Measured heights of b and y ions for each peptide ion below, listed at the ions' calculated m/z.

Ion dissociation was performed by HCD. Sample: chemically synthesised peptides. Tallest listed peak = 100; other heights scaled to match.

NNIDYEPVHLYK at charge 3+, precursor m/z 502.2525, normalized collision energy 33
(147.113, 13%) = y1
(229.093, 42%) = b2
(280.663, 7%) = y4++
(310.176, 11%) = y2
(330.197, 1%) = y5++
(342.177, 7%) = b3
(378.724, 30%) = y6++
(423.260, 12%) = y3
(457.204, 3%) = b4
(524.777, 7%) = y8++
(560.319, 25%) = y4
(582.290, 12%) = y9++
(638.832, 3%) = y10++
(659.388, 7%) = y5
(756.440, 100%) = y6
(885.483, 16%) = y7
(1048.546, 7%) = y8
(1163.573, 10%) = y9

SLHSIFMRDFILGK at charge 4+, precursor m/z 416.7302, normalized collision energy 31
(147.113, 41%) = y1
(159.113, 8%) = y3++
(201.123, 10%) = b2
(204.134, 100%) = y2
(317.218, 76%) = y3
(338.182, 32%) = b3
(424.753, 4%) = y7++
(425.214, 15%) = b4
(430.302, 3%) = y4
(488.599, 10%) = y12+++
(490.273, 30%) = y8++
(538.298, 6%) = b5
(544.271, 65%) = b9++
(563.807, 26%) = y9++
(617.805, 27%) = b10++
(663.866, 9%) = y11++
(685.367, 3%) = b6
(1087.535, 5%) = b9

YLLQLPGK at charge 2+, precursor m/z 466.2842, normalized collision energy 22
(204.134, 2%) = y2
(277.155, 60%) = b2
(301.187, 26%) = y3
(328.211, 8%) = y6++
(384.753, 3%) = y7++
(390.239, 6%) = b3
(414.271, 12%) = y4
(518.297, 4%) = b4
(542.330, 19%) = y5
(631.381, 3%) = b5
(655.414, 100%) = y6
(768.498, 12%) = y7

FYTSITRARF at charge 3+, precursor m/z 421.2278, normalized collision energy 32
(166.086, 5%) = y1
(311.139, 2%) = b2
(325.690, 1%) = y5++
(382.232, 2%) = y6++
(393.224, 3%) = y3
(425.748, 11%) = y7++
(476.272, 100%) = y8++
(548.799, 16%) = b9++
(557.804, 60%) = y9++

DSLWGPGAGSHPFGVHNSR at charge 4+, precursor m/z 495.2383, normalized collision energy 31
(175.119, 3%) = y1
(203.066, 16%) = b2
(257.130, 7%) = y4++
(262.151, 3%) = y2
(316.150, 8%) = b3
(335.175, 3%) = y6++
(376.194, 9%) = y3
(398.864, 2%) = y11+++
(408.709, 4%) = y7++
(422.543, 3%) = y12+++
(441.550, 5%) = y13+++
(457.236, 44%) = y8++
(473.901, 85%) = y14+++
(492.908, 21%) = y15+++
(502.230, 5%) = b4
(513.253, 24%) = y4
(525.765, 7%) = y9++
(554.934, 2%) = y16+++
(559.251, 4%) = b5
(569.281, 4%) = y10++
(597.792, 27%) = y11++
(612.321, 3%) = y5
(633.310, 20%) = y12++
(661.821, 100%) = y13++
(669.343, 19%) = y6
(710.347, 37%) = y14++
(738.858, 57%) = y15++
(816.411, 11%) = y7
(913.464, 53%) = y8
(1050.523, 3%) = y9

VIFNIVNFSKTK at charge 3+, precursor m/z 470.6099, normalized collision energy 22
(147.113, 2%) = y1
(213.160, 15%) = b2
(412.237, 2%) = y7++
(463.287, 2%) = y4
(468.779, 3%) = y8++
(474.271, 3%) = b4
(525.801, 8%) = y9++
(587.355, 4%) = b5
(599.335, 100%) = y10++
(610.356, 3%) = y5
(655.877, 16%) = y11++
(724.399, 7%) = y6
(823.467, 5%) = y7
(936.551, 2%) = y8

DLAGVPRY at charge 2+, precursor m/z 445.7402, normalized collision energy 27
(229.118, 37%) = b2
(300.155, 6%) = b3
(357.177, 6%) = b4
(435.235, 29%) = y3
(534.303, 5%) = y4
(591.325, 55%) = y5
(662.362, 100%) = y6

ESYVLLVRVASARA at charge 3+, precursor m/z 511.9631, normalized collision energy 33
(217.082, 3%) = b2
(365.720, 3%) = y7++
(380.145, 2%) = b3
(404.225, 2%) = y4
(415.254, 14%) = y8++
(471.796, 46%) = y9++
(475.262, 2%) = y5
(528.338, 100%) = y10++
(574.331, 3%) = y6
(577.872, 42%) = y11++
(659.404, 28%) = y12++
(702.920, 9%) = y13++